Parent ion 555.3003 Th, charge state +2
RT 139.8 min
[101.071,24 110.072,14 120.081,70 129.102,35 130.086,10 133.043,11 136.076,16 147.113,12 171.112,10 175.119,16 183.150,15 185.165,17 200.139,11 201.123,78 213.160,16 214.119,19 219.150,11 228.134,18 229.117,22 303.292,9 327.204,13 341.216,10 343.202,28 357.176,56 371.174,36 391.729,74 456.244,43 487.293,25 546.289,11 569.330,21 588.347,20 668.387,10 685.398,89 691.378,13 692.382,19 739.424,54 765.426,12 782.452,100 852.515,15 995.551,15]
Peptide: none found
Observed mass: 1108.586 Da

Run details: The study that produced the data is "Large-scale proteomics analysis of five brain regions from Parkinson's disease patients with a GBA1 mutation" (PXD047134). Biological source: Homo sapiens. Tissue lysed in 5% SDS, S-Trap digestion with trypsin, nanoUPLC C18 (T3 HSS) 150 min gradient, Q Exactive HFX, data-dependent acquisition Top20. Experimental condition: material: brain tissue; clinical group: control. Proteins were digested with trypsin. The fragmentation method was HCD.